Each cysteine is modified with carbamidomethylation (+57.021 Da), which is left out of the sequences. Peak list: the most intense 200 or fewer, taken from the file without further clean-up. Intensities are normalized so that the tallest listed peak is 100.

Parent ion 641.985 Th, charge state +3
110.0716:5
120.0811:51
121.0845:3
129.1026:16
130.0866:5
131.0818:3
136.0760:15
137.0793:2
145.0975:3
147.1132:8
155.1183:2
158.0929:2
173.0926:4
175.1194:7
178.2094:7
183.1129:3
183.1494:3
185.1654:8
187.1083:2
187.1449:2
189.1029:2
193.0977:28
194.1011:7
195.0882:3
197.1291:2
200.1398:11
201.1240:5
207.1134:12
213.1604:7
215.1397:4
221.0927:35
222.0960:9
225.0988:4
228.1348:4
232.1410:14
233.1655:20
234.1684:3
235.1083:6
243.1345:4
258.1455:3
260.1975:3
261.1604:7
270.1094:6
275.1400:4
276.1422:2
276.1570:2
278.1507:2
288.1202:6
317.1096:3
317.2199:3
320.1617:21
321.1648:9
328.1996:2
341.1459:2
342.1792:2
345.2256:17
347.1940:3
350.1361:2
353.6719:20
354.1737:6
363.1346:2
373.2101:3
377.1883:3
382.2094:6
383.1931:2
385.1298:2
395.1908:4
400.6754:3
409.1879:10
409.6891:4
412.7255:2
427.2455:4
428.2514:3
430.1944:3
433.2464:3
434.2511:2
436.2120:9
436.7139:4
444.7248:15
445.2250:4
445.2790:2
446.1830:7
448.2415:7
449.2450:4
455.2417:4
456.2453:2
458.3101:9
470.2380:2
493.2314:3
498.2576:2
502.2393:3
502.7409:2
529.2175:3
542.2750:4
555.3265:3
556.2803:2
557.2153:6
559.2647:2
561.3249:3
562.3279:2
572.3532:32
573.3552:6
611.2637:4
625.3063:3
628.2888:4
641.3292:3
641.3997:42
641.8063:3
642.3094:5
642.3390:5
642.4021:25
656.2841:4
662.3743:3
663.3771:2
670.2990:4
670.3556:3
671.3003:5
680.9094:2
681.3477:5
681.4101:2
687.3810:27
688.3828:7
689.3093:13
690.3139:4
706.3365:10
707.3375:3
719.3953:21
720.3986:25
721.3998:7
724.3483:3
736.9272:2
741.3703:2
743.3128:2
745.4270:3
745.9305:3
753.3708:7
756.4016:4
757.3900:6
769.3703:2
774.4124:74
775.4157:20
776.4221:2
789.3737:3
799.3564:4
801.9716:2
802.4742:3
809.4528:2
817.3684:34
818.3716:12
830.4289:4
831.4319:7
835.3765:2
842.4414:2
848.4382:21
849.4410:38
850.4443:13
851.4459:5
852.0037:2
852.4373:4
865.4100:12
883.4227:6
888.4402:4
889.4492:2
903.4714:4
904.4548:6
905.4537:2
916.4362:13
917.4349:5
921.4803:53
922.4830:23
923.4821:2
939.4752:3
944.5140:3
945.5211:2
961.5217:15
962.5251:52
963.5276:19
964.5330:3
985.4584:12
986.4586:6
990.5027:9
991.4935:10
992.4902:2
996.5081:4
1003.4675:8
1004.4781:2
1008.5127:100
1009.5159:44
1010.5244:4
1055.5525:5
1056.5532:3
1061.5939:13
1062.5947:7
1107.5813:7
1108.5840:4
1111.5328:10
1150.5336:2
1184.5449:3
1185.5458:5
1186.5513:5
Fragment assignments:
  175.1194 y1+ +R
  232.1410 y2+ +G
  345.2256 y3+ +L
  458.3101 y4+ +L
  572.3532 y5+ +N
  687.3810 y6+ +D
  774.4124 y7+ +S
  921.4803 y8+ +F
  1008.5127 y9+ +S
  1107.5813 y10+ +V
  261.1604 b2+ +FL
  455.2417 b4+ +GH
  542.2750 b5+ +S
  689.3093 b6+ +M[Oxidation]
  817.3684 b7+ +Q
  409.1879 b7++
  916.4362 b8+ +V
  1003.4675 b9+ +S
  502.2393 b9++
  1150.5336 b10+ +F
  158.0929 y1-NH3+
  328.1996 y3-NH3+
  555.3265 y5-NH3+
  670.3556 y6-NH3+
  756.4016 y7-H2O+
  757.3900 y7-NH3+
  903.4714 y8-H2O+
  904.4548 y8-NH3+
  990.5027 y9-H2O+
  991.4935 y9-NH3+
  625.3063 b6-CH4SO+
  671.3003 b6-H2O+
  753.3708 b7-CH4SO+
  799.3564 b7-H2O+
  400.6754 b7-NH3++
  852.4373 b8-CH4SO+
  939.4752 b9-CH4SO+
  985.4584 b9-H2O+
  493.2314 b9-H2O++
  233.1655 a2+
  427.2455 a4+
  789.3737 a7+
  888.4402 a8+
  187.1083 VS internal
  195.0882 GH internal
  200.1398 QV-CO internal
  207.1134 SF-CO internal
  225.0988 HS internal
  228.1348 QV internal
  235.1083 SF internal
  317.1096 SDN internal
  350.1361 FSD internal
  363.1346 SM[Oxidation]Q internal
  430.1944 SDNL internal
  456.2453 DNLL internal
  110.0716 immonium H
  120.0811 immonium F
  121.0845 immonium F iso1
  234.1684 a2+ iso1
  409.6891 b7++ iso1
  502.7409 b9++ iso1
  573.3552 y5+ iso1
  688.3828 y6+ iso1
  690.3139 b6+ iso1
  775.4157 y7+ iso1
  776.4221 y7+ iso2
  818.3716 b7+ iso1
  889.4492 a8+ iso1
  905.4537 y8-NH3+ iso1
  917.4349 b8+ iso1
  922.4830 y8+ iso1
  923.4821 y8+ iso2
  986.4586 b9-H2O+ iso1
  992.4902 y9-NH3+ iso1
  1004.4781 b9+ iso1
  1009.5159 y9+ iso1
  1010.5244 y9+ iso2
  1108.5840 y10+ iso1
Suggested sequence: FLGHSM[Oxidation]QVSFSDNLLGR 0.99
Mods: oxidation on M6 | Molecular formula: C84H130N24O26S | Precursor neutral mass: 1922.933 Da

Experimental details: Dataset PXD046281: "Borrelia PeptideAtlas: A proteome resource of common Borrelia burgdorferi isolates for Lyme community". Sample source (organism): Borreliella burgdorferi. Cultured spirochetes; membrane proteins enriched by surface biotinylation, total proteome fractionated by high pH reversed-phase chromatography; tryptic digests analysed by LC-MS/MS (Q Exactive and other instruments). Recorded for this sample: run type: fraction series; strain: B31-5A4; extract: total proteome, high pH reversed-phase fractionation; fraction: fraction 13.